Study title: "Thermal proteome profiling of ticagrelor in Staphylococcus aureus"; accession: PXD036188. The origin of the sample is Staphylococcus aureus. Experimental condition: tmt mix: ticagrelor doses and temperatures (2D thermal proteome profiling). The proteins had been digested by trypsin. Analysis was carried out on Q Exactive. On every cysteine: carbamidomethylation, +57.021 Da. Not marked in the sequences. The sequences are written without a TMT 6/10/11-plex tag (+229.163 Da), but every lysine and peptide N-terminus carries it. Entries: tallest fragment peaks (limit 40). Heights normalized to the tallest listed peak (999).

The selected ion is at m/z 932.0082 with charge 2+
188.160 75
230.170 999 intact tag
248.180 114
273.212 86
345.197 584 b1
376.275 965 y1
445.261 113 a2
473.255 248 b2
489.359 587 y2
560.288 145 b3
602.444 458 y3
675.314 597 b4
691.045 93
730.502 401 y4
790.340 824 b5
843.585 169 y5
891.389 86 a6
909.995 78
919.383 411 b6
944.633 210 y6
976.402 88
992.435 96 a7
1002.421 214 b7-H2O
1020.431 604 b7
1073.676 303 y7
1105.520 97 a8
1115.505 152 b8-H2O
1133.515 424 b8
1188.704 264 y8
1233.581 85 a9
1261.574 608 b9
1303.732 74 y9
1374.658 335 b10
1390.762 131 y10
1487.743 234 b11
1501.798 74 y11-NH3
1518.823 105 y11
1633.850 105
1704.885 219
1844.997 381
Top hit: DQSDDETIQLLK
Confidence: 0.99
Close rivals: -
Precursor error: -1.1 ppm; Matched intensity: 90%; Cleavages seen: 11 of 11; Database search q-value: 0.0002; Order not fixed by the main ion series: none